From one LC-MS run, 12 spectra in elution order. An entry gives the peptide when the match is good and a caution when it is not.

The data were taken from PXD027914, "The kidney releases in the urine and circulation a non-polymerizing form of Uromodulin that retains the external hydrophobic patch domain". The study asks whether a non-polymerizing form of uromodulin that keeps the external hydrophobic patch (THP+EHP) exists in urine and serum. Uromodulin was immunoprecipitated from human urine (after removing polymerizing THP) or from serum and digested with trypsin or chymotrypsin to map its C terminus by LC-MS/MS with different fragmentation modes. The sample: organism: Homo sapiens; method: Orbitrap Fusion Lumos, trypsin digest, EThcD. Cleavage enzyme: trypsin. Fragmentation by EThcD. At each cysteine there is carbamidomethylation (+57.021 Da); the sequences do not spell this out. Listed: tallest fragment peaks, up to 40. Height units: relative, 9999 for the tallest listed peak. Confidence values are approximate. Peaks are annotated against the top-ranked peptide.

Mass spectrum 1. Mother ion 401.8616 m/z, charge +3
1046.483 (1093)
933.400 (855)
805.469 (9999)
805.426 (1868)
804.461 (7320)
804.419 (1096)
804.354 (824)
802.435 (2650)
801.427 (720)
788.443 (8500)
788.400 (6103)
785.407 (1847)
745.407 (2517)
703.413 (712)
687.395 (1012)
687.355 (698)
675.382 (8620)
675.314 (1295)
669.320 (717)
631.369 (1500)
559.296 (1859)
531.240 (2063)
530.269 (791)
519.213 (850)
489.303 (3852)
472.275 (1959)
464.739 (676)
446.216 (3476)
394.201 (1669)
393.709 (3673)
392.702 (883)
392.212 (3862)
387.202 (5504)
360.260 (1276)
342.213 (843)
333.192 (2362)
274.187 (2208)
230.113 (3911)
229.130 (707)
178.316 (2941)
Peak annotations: 530.269 z(4), 519.213 c(4), 675.314 c(5) +R, 804.354 c(6) +E, 933.400 c(7) +E, 1046.483 c(8) +L
Ranked matches:
  GHFCREELR: 0.90
Calculated monoisotopic mass: 1202.5615 Da
Matched intensity: 5%
Bond coverage: 5 of 8
Neutral mass: 1202.563 Da
Order taken from the database: G1-C4

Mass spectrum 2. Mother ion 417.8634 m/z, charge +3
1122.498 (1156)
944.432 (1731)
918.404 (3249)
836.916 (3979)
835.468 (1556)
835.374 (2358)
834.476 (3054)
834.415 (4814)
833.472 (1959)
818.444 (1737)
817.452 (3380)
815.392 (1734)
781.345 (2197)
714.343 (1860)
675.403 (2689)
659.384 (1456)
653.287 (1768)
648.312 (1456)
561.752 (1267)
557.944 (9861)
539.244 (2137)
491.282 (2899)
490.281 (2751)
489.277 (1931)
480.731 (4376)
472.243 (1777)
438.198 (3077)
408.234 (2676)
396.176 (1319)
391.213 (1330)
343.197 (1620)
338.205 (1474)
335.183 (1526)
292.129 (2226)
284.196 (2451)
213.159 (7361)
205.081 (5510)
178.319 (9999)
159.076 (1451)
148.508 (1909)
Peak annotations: 480.731 y(8)^2, 335.183 z(3) +FGK, 472.243 z(4) +H, 714.343 z(6) +NQ, 815.392 z(7) +T, 944.432 z(8) +E, 292.129 b(2) +YQ, 438.198 c(3) +YQE, 539.244 c(4) +T, 653.287 c(5) +N, 781.345 c(6) +Q, 918.404 c(7) +H, 1122.498 c(9) +FG, 561.752 c(9)^2
Ranked matches:
  YQETNQHFGK: 0.99
Calculated monoisotopic mass: 1250.5680 Da
Matched intensity: 27%
Bond coverage: 7 of 9
Neutral mass: 1250.568 Da
Order taken from the database: Y1-Q2, F8-G9

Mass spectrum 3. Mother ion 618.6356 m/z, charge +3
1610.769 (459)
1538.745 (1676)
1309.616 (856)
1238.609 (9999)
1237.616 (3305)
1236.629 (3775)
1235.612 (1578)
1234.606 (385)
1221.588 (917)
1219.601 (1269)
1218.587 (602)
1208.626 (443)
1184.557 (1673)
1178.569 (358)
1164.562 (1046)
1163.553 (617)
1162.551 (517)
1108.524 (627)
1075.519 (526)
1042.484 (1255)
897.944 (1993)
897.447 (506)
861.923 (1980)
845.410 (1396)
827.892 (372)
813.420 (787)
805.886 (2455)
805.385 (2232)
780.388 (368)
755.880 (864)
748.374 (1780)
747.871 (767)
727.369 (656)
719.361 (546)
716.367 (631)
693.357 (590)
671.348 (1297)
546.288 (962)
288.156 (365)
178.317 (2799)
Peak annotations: 1178.569 y(11), 727.369 y(13)^2 +KF, 755.880 y(14)^2 +G, 671.348 z(6), 813.420 z(8) +AA, 1075.519 z(10) +FD, 1162.551 z(11) +S, 1309.616 z(12) +F, 719.361 z(13)^2 +K, 747.871 z(14)^2 +G, 805.385 z(15)^2 +D, 861.923 z(16)^2 +L, 546.288 c(5), 693.357 c(6) +F, 780.388 c(7) +S, 1042.484 c(9) +FD, 1184.557 c(11) +AA, 1538.745 c(14) +KPE, 1163.553 z(11)+H, 1610.769 z(15)+H, 805.886 z(15)^2 M+1
Ranked matches:
  DLDGKFSFDAAKPEDAK: 0.99
Calculated monoisotopic mass: 1852.8843 Da
Matched intensity: 39%
Bond coverage: 10 of 16
Neutral mass: 1852.885 Da
Order taken from the database: F8-D9, K12-E14, D15-K17

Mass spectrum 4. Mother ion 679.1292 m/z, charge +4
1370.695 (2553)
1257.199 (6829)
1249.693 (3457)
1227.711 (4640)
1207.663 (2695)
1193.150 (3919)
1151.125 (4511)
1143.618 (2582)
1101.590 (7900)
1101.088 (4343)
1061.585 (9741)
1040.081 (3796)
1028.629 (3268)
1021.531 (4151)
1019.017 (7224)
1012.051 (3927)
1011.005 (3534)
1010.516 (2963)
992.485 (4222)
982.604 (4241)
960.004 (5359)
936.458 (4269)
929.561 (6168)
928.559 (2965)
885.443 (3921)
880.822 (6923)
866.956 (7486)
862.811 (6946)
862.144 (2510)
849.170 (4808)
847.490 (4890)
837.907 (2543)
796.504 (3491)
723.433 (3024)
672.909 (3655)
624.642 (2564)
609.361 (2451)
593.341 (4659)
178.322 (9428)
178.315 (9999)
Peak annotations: 609.361 y(5), 593.341 z(5), 1021.531 z(9), 1370.695 z(12) +TTF, 866.956 z(15)^2 +KPH, 960.004 z(17)^2 +SV, 1101.088 z(20)^2 +KPG, 880.822 z(24)^3, 796.504 c(8), 982.604 c(10) +SV, 672.909 c(13)^2 +KPH, 723.433 c(14)^2 +T, 847.490 c(16)^2 +TF, 1012.051 c(19)^2 +EAE, 1061.585 c(20)^2 +V, 862.144 c(24)^3, 1101.590 z(20)^2 M+1
Ranked matches:
  GQVLVKPGSVKPHTTFEAEVYVLSK: 0.90
Calculated monoisotopic mass: 2712.4851 Da
Matched intensity: 43%
Bond coverage: 10 of 24
Neutral mass: 2712.488 Da
Order taken from the database: Q2-V5, K6-G8, S9-V10, K11-H13, T15-F16, E17-E19, Y21-S24

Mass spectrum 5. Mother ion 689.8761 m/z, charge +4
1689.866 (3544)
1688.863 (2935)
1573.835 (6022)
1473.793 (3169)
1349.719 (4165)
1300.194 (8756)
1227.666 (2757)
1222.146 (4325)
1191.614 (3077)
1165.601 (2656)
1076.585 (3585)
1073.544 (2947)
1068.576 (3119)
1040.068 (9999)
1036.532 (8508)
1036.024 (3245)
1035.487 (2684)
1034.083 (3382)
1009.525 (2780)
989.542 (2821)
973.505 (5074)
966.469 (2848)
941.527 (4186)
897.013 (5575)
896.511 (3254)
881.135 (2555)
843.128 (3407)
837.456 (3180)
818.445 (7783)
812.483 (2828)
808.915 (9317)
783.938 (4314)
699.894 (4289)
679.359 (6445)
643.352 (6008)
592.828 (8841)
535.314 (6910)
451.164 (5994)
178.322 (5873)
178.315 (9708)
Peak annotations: 1076.585 y(20)^2, 812.483 z(7), 941.527 z(8) +E, 535.314 z(9)^2 +K, 592.828 z(10)^2 +D, 643.352 z(11)^2 +T, 699.894 z(12)^2 +I, 783.938 z(14)^2 +AP, 896.511 z(16)^2 +KP, 989.542 z(18)^2 +AD, 1040.068 z(19)^2 +T, 1068.576 z(20)^2 +G, 818.445 z(23)^3 +FIG, 837.456 z(24)^3 +G, 881.135 z(25)^3 +M, 679.359 c(7), 966.469 c(10) +TAD, 1191.614 c(12) +KP, 1573.835 c(16), 1688.863 c(17) +D, 973.505 c(19)^2 +KE, 1073.544 c(21)^2 +AE, 1165.601 c(23)^2 +AI, 1222.146 c(24)^2 +L, 1300.194 c(25)^2 +R, 897.013 z(16)^2 M+1, 1689.866 c(17) M+1
Ranked matches:
  VMGFIGGTADKPAPITDKEAEAILRR: 0.99
Calculated monoisotopic mass: 2755.4691 Da
Matched intensity: 66%
Bond coverage: 18 of 25
Neutral mass: 2755.475 Da
Order taken from the database: F4-G6, A9-D10, K11-P12, A13-P14, A20-E21, A22-I23

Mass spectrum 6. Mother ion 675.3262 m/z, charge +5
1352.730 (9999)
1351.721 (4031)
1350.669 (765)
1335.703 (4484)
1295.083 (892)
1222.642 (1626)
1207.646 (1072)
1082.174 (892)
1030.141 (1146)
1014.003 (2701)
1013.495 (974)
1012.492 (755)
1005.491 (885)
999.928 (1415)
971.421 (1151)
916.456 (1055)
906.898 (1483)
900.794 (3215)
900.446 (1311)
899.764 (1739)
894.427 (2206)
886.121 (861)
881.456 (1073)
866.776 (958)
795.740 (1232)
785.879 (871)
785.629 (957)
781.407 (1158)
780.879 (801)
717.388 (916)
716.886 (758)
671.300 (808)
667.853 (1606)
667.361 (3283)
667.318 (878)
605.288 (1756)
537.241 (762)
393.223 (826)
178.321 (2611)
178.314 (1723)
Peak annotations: 393.223 z(8)^2, 716.886 z(14)^2, 781.407 z(15)^2 +E, 537.241 c(6), 906.898 c(16)^2, 971.421 c(17)^2 +E, 999.928 c(18)^2 +G, 1295.083 c(23)^2, 717.388 z(14)^2 M+1
Ranked matches:
  AYGNGGCNHWFAPYTVEGDKLSFGPVGSTRK: 0.60
  another sequence or form: 0.40
Neutral mass: 3371.595 Da

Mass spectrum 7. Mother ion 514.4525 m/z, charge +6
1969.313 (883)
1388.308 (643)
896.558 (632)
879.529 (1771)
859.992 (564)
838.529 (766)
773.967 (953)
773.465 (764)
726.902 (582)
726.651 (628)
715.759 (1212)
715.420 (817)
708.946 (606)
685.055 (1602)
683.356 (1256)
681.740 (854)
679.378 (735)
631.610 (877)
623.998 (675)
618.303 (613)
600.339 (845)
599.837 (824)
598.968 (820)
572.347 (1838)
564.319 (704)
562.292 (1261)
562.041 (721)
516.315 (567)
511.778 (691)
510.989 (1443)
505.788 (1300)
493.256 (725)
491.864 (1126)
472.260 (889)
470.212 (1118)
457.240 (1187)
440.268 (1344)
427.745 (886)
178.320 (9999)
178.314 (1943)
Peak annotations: 838.529 z(8), 708.946 z(13)^2, 773.465 z(14)^2 +E, 681.740 z(19)^3, 715.420 z(20)^3 +T, 618.303 b(12)^2, 470.212 c(9)^2, 683.356 c(13)^2, 598.968 c(17)^3, 516.315 z(5)+H, 715.759 z(20)^3 M+1, 773.967 z(14)^2 M+1
Ranked matches:
  YQGGHNAGHTLVIDGEKTVLHLIPSGVLR: 0.90
Calculated monoisotopic mass: 3080.6520 Da
Matched intensity: 22%
Bond coverage: 8 of 28
Neutral mass: 3080.671 Da
Order taken from the database: Y1-H9, L11-V12, D14-G15, T18-H21, L22-R29

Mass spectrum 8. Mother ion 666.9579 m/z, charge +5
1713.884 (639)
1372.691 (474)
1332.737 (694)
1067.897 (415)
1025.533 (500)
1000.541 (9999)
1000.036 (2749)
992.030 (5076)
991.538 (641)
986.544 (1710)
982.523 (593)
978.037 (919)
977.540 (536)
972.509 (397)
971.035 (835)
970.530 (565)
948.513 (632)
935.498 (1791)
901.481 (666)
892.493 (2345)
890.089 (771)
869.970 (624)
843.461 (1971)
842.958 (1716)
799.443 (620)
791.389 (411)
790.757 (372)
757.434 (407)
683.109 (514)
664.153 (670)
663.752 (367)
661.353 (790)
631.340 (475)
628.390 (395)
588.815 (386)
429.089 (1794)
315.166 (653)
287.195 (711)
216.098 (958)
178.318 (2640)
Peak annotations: 935.498 z(17)^2, 970.530 b(9), 631.340 c(6), 1067.897 c(29)^3, 799.443 y(7)-NH3, 986.544 c(9)-H
Ranked matches:
  ALGEDKDLKLPHQAGFNLGYIAYNVM[Oxidation]PVLK: 0.60
  another sequence or form: 0.40
Neutral mass: 3329.753 Da

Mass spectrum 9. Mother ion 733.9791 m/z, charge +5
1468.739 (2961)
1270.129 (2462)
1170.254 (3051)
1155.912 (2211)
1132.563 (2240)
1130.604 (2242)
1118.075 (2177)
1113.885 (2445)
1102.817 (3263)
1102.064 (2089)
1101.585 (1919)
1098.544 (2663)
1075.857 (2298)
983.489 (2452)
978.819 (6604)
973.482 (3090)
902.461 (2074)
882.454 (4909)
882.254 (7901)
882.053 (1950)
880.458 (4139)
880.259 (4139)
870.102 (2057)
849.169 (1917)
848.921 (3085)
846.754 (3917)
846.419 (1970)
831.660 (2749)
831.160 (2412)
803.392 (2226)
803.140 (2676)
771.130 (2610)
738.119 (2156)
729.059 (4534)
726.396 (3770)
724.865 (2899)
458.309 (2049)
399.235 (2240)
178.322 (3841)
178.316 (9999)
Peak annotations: 458.309 y(4), 724.865 y(13)^2, 846.419 z(23)^3, 870.102 z(24)^3 +A, 1098.544 z(30)^3, 1155.912 z(32)^3 +AT, 983.489 b(28)^3, 1130.604 c(11), 1118.075 c(21)^2, 846.754 c(24)^3 +GMD, 1075.857 c(30)^3, 1170.254 c(33)^3 +LAV
Ranked matches:
  AIATEEKLADAHPAEDLLSLEGMDKDLAMELAVR: 0.90
Calculated monoisotopic mass: 3664.8328 Da
Matched intensity: 24%
Bond coverage: 9 of 33
Neutral mass: 3664.859 Da
Order taken from the database: A1-I2, A3-T4, E5-D10, H12-E21, G22-D24, K25-A28, M29-E30, L31-V33

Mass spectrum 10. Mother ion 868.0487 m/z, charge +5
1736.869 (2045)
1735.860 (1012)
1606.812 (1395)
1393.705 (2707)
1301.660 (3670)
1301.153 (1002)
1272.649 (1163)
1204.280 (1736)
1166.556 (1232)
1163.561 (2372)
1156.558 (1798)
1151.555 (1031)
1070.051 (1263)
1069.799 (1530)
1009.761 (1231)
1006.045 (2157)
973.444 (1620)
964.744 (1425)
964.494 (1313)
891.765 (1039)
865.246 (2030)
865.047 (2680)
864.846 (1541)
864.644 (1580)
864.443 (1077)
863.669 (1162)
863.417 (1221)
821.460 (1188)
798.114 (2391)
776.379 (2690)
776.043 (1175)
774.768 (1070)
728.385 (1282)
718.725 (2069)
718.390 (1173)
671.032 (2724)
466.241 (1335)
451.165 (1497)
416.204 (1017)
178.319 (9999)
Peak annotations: 466.241 y(3) +YQR, 973.444 y(17)^2, 1163.561 y(21)^2, 864.443 b(15)^2, 1006.045 b(18)^2 +LGI, 671.032 b(18)^3, 821.460 b(23)^3, 416.204 c(3) +NHF, 728.385 c(6) +KPS, 1393.705 c(38)^3, 864.644 precursor-NH3^5, 864.846 precursor-NH3^5 M+1, 865.047 precursor-NH3^5 M+2, 865.246 precursor-NH3^5 M+3
Ranked matches:
  NHFKPSAVLDKPYVMLGIPLVAADTDEQADYLATSVYQR: 0.60
  another sequence or form: 0.40
Neutral mass: 4335.207 Da

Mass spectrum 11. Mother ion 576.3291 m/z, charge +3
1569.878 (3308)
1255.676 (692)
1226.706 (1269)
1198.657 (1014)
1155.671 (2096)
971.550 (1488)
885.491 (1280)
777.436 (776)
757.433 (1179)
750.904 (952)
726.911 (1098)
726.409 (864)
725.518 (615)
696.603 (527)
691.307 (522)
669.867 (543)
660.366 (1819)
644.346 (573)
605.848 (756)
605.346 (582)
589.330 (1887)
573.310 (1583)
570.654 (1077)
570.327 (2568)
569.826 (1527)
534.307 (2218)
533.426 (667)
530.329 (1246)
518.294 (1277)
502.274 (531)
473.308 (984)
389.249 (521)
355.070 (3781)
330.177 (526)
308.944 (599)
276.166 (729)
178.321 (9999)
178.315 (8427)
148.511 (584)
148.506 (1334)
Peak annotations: 276.166 y(2) +TR, 389.249 y(3) +L, 518.294 y(4) +E, 589.330 y(5) +A, 660.366 y(6) +A, 750.904 y(15)^2, 502.274 z(4), 573.310 z(5) +A, 644.346 z(6) +A, 757.433 z(7) +L, 885.491 z(8) +Q, 1198.657 z(11) +AIE, 1255.676 z(12) +G, 473.308 c(5), 530.329 c(6) +G, 971.550 c(10), 1155.671 c(12) +LA, 1226.706 c(13) +A, 1569.878 c(16) +ELT, 570.327 precursor-H2O^3, 570.654 precursor-NH3^3
Ranked matches:
  LLTGAGAIEQLAAELTR: 0.75
  LITGAGAIEQLAAELTR: 0.25
Neutral mass: 1725.965 Da

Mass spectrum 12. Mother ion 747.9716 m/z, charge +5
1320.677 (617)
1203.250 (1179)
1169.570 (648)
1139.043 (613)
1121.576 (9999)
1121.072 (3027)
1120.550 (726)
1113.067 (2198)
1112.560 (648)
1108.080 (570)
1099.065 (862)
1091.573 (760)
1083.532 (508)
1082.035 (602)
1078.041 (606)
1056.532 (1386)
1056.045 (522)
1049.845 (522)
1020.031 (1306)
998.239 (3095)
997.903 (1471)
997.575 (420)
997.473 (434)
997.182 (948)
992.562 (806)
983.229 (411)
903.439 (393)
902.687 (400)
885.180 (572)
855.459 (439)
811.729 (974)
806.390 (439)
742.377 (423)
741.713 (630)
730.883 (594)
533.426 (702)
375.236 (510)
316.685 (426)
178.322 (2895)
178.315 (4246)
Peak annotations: 811.729 y(21)^3, 1083.532 y(30)^3, 316.685 z(5)^2, 730.883 z(12)^2, 806.390 z(21)^3, 1091.573 c(10), 1320.677 c(13) +AAS, 1139.043 c(22)^2, 1056.532 b(10)-H2O
Ranked matches:
  ISWTSSLLADAASGIQHSFDGDALCHALYRPFTK: 0.60
  another sequence or form: 0.40
Neutral mass: 3734.822 Da